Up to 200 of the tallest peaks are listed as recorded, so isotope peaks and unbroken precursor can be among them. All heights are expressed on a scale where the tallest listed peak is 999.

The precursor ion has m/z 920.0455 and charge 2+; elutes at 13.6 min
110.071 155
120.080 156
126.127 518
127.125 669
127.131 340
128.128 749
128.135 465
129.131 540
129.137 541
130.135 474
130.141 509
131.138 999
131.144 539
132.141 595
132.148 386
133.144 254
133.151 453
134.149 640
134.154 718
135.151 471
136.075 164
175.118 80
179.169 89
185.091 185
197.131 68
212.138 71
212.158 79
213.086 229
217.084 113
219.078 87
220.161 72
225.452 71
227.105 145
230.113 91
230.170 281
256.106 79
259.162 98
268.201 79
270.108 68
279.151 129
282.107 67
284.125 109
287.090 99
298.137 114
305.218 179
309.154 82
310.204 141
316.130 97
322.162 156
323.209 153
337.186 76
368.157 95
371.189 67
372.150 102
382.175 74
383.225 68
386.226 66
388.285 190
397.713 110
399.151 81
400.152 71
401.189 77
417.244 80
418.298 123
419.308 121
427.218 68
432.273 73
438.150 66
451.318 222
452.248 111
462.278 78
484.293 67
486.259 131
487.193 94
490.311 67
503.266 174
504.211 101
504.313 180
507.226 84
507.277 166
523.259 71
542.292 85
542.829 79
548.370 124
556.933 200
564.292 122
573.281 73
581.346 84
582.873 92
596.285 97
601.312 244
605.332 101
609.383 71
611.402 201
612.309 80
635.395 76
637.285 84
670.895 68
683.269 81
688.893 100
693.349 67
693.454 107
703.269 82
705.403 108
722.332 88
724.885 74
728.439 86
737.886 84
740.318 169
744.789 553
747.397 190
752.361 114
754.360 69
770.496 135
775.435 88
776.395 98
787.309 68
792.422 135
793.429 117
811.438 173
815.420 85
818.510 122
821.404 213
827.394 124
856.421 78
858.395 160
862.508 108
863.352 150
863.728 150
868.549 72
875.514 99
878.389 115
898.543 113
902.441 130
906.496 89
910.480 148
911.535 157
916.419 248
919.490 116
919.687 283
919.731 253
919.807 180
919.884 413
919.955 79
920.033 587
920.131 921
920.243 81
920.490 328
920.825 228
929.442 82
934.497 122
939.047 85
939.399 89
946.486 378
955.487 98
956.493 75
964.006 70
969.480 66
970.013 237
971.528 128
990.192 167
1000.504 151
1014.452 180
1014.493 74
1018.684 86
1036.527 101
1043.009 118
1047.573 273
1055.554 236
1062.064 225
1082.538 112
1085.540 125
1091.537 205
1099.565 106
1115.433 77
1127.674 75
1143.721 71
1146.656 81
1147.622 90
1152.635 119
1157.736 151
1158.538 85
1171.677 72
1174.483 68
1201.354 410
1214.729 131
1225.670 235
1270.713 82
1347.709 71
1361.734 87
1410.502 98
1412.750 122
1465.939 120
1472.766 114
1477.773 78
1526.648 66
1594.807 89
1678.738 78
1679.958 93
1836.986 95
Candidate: (tmtpro)-SDWQLIVELK(tmtpro) (0.90)
PTMs: a TMTpro tag on the N-terminus and a TMTpro tag on K10
Elemental formula: C73[13C]14H141N15[15N]4O23
Mass error: -1.9 ppm
Bonds covered: 7 of 9
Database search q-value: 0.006
Protein match: Eukaryotic translation initiation factor 5B (EIF5B, O60841)
Organism: Homo sapiens
Measured neutral mass: 1838.076 Da
Order not fixed by the main ion series: S1-D2, E8-L9
Assignments: 126.127 = reporter ion; 127.125 = reporter ion; 127.131 = reporter ion; 128.128 = reporter ion; 128.135 = reporter ion; 129.131 = reporter ion; 129.137 = reporter ion; 130.135 = reporter ion; 130.141 = reporter ion; 131.138 = reporter ion; 131.144 = reporter ion; 132.141 = reporter ion; 132.148 = reporter ion; 133.144 = reporter ion; 133.151 = reporter ion; 134.149 = reporter ion; 134.154 = reporter ion; 135.151 = reporter ion; 451.318 = y_1; 507.277 = b_2; 693.349 = b_3; 693.454 = y_3; 821.404 = b_4; 906.496 = a_5; 911.535 = p-NH3++; 934.497 = b_5; 1018.684 = y_6; 1047.573 = b_6; 1146.656 = b_7

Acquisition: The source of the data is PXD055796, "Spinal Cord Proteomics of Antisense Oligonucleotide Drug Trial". organism=Homo sapiens. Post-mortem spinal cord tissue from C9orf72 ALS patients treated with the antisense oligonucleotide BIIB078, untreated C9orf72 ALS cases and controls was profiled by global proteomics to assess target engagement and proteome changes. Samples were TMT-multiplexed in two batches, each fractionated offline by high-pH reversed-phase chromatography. The sample: run type: fraction series; material: spinal cord tissue; extract: high-pH reversed-phase peptide fraction; fraction: 06. The protease used was trypsin. The instrument in this experiment was Orbitrap Astral; ions were fragmented by HCD.